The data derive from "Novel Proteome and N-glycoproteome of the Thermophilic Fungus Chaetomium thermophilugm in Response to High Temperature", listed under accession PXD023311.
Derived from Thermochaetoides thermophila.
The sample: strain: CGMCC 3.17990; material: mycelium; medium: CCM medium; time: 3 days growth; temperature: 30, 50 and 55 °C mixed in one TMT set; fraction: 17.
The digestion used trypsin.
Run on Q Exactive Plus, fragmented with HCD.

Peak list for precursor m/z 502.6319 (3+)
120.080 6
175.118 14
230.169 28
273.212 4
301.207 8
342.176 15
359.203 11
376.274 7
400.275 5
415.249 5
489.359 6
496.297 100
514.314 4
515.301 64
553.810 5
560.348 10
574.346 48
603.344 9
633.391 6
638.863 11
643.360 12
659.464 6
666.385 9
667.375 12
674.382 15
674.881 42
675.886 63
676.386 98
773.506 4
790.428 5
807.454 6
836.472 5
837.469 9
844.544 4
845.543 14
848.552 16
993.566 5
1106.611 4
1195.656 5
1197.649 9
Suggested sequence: [TMT6plex]-AVDAGFK[TMT6plex]PSR (secure)
Modified residues: a TMT 6/10/11-plex tag on the N-terminus and a TMT 6/10/11-plex tag on K7
Calculated mass: 1504.8768 Da
Share of listed intensity explained: 50%
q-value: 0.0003
Protein: DUF7871 domain-containing protein (CTHT_0044590, G0S953)
Order not shown by the fragments: A4-G5, P8-S9
Interpreted peaks:
120.080: immonium F
175.118: y1
230.169: intact tag
273.212: a1
301.207: b1
342.176: y3-NH3
359.203: y3
400.275: b2
496.297: y7++
515.301: b3
553.810: y8++
574.346: b7++
603.344: y9++
633.391: internal AGFK[TMT6plex]
643.360: b5
666.385: b9++
790.428: b6
1106.611: y8